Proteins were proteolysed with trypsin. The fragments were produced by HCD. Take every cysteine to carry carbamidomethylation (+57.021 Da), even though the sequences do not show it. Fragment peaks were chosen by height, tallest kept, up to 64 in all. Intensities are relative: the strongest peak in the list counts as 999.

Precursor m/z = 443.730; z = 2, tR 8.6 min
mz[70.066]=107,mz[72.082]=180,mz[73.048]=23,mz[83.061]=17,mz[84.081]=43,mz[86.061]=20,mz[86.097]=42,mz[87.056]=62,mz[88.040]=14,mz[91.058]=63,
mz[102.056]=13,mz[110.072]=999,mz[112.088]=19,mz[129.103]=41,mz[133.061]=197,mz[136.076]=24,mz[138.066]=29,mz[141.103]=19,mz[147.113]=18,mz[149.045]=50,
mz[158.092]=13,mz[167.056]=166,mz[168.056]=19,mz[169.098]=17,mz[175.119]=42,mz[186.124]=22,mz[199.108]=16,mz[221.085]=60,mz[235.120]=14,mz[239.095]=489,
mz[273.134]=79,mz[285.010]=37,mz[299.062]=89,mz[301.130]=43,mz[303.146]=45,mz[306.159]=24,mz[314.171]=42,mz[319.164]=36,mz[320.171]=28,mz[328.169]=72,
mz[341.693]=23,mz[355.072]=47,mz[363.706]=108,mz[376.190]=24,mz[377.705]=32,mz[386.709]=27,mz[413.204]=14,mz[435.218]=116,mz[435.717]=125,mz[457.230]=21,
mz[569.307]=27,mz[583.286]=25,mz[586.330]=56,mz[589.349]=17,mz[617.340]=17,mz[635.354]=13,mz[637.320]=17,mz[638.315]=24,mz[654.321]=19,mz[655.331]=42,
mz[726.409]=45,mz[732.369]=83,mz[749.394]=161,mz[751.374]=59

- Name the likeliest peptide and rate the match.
  HYRPTVN - very likely

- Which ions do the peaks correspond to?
  immonium H (110.07) | y1 (133.06) | immonium V (72.08) | y6 (749.39) | parent-17^2+i (435.72) | parent-17^2 (435.22) | immonium P (70.07) | y6-17 (732.37) | a2 (273.13) | b5^2 (328.17) | immonium N (87.06) | y5 (586.33) | b2 (301.13) | b5 (655.33) | b5-18^2 (319.16) | b6^2 (377.71) | int(YR) (320.17) | y5-17 (569.31) | immonium Y (136.08) | b3 (457.23) | immonium R-17 (112.09) | b5-18 (637.32) | int(PT) (199.11) | y4-17 (413.20)

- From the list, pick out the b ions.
  b2, b3, b5 and b6.

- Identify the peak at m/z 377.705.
  The identity of the m/z 377.705 peak is b6^2: the first 6 residues (HYRPTV), charge 2+.

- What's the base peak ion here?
  Peak m/z 110.072 -> immonium H: the immonium ion of histidine.